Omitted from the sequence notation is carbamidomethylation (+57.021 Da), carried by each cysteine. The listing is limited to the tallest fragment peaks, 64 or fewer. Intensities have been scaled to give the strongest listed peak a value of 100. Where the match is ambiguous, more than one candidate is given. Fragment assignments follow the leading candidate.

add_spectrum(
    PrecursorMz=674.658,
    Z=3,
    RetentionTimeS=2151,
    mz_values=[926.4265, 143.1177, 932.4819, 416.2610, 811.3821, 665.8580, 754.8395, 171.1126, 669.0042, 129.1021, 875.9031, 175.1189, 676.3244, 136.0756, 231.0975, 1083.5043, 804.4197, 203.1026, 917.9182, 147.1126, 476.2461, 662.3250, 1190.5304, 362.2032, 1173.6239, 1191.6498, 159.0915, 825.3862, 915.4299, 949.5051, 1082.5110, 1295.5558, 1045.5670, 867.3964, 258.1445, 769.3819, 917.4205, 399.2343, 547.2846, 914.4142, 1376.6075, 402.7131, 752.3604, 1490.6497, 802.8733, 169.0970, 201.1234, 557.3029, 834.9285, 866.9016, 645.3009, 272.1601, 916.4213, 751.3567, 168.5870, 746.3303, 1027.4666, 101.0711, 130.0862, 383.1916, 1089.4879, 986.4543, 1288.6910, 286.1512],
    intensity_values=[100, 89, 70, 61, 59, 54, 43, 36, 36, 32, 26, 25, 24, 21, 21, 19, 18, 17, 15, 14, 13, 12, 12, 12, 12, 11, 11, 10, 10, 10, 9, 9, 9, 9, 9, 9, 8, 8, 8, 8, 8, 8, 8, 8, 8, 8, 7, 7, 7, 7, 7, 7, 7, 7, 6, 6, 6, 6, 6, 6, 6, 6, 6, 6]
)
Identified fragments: no ion series assigned
Peptide call: unknown
Precursor neutral mass: 2020.952 Da

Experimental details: organism=Homo sapiens. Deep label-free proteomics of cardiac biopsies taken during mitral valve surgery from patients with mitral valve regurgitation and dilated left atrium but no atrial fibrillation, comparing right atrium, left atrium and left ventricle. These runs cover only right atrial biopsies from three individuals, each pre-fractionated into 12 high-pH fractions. Sample conditions: material: right atrium biopsy; clinical group: mitral valve regurgitation; fraction: 4. Enzyme used for proteolysis: trypsin. Spectra from Q Exactive, fragmentation method HCD.